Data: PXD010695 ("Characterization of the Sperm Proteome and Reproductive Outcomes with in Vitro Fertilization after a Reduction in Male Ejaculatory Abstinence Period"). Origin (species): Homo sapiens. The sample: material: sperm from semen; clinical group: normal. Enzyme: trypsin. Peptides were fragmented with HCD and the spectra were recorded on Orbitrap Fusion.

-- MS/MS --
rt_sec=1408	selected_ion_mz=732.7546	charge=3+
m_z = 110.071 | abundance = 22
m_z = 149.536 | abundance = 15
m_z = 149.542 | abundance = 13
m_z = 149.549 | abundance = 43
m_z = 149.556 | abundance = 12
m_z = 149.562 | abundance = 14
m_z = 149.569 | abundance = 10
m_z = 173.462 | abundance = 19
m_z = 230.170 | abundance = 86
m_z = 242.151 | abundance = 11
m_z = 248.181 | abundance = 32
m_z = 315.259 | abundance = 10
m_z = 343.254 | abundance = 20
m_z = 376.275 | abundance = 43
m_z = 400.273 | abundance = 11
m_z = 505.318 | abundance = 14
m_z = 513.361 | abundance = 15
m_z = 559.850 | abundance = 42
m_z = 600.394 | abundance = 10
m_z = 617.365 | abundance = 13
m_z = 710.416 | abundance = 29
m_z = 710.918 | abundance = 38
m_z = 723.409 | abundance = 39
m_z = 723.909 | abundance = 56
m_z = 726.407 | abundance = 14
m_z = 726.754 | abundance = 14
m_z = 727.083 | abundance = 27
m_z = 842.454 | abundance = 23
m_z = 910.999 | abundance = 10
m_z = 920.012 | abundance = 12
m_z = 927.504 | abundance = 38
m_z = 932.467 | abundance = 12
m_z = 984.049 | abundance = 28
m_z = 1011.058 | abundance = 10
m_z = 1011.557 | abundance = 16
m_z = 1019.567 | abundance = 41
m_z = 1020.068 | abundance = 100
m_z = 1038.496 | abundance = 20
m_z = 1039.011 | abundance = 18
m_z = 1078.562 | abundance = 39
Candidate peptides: {"[+229.1629]-LGISFSEDQQK[+229.1629]EK[+229.1629]": "high"}
Mods: a TMT 6/10/11-plex tag on the N-terminus, a TMT 6/10/11-plex tag on K11 and a TMT 6/10/11-plex tag on K13 | Explained intensity: 40% | Bond coverage: 8 of 12 | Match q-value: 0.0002 | Protein match: Outer dynein arm-docking complex subunit 2 (ODAD2, Q5T2S8) | Measured neutral mass: 2195.242 Da | Stretches of unproven order: F5-E7, Q9-K11
Peak assignments:
* 230.170 = whole tag
* 315.259 = a_1
* 343.254 = b_1
* 376.275 = y_1
* 400.273 = b_2
* 505.318 = y_2
* 513.361 = b_3
* 559.850 = y_5++
* 600.394 = b_4
* 617.365 = y_6++
* 726.754 = parent-H2O+++
* 727.083 = parent-NH3+++
* 842.454 = y_10++
* 910.999 = b_12++
* 927.504 = y_12++
* 1078.562 = b_8